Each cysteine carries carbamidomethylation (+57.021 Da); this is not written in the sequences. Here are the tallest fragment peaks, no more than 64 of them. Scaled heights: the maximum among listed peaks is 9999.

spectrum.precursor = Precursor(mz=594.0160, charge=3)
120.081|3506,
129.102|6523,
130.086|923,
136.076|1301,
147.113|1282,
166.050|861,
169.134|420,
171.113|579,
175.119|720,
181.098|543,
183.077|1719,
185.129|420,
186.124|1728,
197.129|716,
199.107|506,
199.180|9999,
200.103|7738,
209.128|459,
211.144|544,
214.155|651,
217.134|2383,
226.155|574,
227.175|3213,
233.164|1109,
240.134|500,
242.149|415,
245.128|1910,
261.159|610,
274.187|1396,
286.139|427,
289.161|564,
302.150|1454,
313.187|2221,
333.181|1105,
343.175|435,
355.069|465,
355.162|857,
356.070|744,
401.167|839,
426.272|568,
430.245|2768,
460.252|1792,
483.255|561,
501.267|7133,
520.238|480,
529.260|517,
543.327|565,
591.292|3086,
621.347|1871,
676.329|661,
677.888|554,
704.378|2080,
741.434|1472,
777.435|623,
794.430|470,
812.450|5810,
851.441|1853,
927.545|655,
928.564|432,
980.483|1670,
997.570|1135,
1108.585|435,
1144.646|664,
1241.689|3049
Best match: LIAQLPFGKPTIPAGEK (confidence 99%)
Mods: none | Chemical formula: C84H138N20O22 | Error: -1.8 ppm | Bonds covered: 9 of 16 | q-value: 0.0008 | Residues the ladder does not order: A3-Q4, G8-K9, P10-I12, P13-A14, G15-E16
What each peak is: {"y1": 147.113, "y3": 333.181, "y5": 501.267, "y8": 812.450, "y10": 997.570, "y11": 1144.646, "y12": 1241.689, "y12²⁺": 621.347, "y13²⁺": 677.888, "y15²⁺": 777.435, "b2": 227.175, "b4": 426.272, "y1-H2O": 129.102, "y1-NH3": 130.086, "y5-H2O": 483.255, "y8-H2O": 794.430, "a2": 199.180, "internal PT-CO": 171.113, "internal PT-H2O": 181.098, "internal IA": 185.129, "internal GK": 186.124, "internal PT": 199.107, "internal AQ": 200.103, "internal LP": 211.144, "internal QL-CO": 214.155, "internal PF-CO": 217.134, "internal KP": 226.155, "internal QL": 242.149, "internal PF": 245.128, "internal PFG": 302.150, "internal IAQ": 313.187, "internal PAGE": 355.162, "internal PFGK": 430.245, "immonium F": 120.081}

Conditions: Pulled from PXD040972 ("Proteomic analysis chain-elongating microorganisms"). Sample details: organism: Clostridium kluyveri-dominated enrichment culture; material: cell pellet; medium: mineral medium. Enzyme used for proteolysis: trypsin. The fragmentation method was HCD, and the measurements were made on Q Exactive.